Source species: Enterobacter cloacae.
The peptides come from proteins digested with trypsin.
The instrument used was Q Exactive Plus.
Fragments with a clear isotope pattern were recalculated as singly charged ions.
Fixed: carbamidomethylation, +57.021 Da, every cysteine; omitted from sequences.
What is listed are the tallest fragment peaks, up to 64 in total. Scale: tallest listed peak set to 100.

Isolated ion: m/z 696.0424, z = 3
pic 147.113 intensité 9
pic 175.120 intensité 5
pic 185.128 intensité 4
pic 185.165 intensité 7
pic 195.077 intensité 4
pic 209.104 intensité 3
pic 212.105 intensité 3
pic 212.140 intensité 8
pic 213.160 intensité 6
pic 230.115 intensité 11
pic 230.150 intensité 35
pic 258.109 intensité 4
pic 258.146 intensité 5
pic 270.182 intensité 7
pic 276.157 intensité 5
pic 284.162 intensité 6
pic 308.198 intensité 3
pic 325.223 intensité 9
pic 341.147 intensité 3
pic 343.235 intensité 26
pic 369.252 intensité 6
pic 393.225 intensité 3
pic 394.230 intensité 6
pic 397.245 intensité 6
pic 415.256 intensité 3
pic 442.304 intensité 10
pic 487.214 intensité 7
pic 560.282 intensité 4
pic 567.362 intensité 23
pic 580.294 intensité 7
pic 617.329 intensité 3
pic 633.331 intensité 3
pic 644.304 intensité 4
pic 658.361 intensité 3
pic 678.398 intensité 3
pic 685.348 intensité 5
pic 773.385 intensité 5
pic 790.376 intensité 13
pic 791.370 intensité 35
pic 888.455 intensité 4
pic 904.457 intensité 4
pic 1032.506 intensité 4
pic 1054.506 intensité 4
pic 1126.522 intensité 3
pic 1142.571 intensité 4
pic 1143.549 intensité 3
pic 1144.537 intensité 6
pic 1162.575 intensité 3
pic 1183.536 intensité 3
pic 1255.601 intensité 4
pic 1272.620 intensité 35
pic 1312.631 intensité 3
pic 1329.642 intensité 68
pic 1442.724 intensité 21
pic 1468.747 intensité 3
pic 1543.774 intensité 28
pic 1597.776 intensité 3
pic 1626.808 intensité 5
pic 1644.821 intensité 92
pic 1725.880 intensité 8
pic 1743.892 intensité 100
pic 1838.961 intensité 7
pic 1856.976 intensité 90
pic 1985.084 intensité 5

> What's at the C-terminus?
The residue is lysine (K).

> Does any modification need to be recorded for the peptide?
Nope.

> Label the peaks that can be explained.
147.113 [y1+] | 276.157 [y2+] | 617.329 [y5+] | 888.455 [y7+] | 1272.620 [y11+] | 1329.642 [y12+] | 1442.724 [y13+] | 1543.774 [y14+] | 1644.821 [y15+] | 1743.892 [y16+] | 1856.976 [y17+] | 1985.084 [y18+] | 230.150 [b2+] | 343.235 [b3+] | 442.304 [b4+] | 258.146 [y2-H2O+] | 1255.601 [y11-NH3+] | 1626.808 [y15-H2O+] | 1725.880 [y16-H2O+] | 1838.961 [y17-H2O+] | 212.140 [b2-H2O+] | 325.223 [b3-H2O+] | 185.165 [int IV-CO] | 213.160 [int IV] | 415.256 [int IVTT]

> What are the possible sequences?
- TKIVTTLGPATDRDNNLEK	99%

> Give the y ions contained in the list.
y1, y2, y5, y7, y11, y12, y13, y14, y15, y16, y17 and y18.

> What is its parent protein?
Pyruvate kinase (pykA, A0A144H090), residues 8 to 26 (shared; other genes: 2).

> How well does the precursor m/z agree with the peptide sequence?
The theoretical value, m/z 696.0428, yields a relative error of -0.6 ppm.

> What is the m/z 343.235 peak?
The ion observed at m/z 343.235 is b3+. It represents the first 3 residues (TKI), charge 1+.